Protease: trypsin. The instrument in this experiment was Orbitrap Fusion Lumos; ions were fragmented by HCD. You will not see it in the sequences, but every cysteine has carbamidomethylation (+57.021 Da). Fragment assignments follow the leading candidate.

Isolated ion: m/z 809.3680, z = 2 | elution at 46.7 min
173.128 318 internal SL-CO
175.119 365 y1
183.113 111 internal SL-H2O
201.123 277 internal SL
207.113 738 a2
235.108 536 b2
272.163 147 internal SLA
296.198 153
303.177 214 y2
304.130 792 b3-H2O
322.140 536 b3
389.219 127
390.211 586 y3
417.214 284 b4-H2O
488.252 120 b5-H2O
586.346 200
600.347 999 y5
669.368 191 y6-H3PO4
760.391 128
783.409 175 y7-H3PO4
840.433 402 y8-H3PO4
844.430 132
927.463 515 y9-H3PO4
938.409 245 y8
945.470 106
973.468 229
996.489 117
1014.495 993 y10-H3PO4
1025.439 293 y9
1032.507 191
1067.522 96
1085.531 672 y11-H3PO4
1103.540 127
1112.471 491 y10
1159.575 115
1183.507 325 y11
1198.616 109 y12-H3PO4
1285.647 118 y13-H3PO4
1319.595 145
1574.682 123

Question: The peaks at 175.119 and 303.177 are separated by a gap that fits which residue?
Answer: A difference of 128.058 is observed; it matches glutamine (Q), residue mass 128.059.

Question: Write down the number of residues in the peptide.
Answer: Number of residues: 15.

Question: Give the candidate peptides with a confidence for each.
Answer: SFSLASSGNS[+79.9663]PISQR (0.99)

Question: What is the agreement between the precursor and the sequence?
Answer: The computed m/z is 809.3671; the error is therefore +1.2 ppm.

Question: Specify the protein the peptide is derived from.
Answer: Oxysterol-binding protein-related protein 11 (Osbpl11, Q8CI95), residues 177 to 191.

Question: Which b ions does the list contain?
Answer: b2 and b3.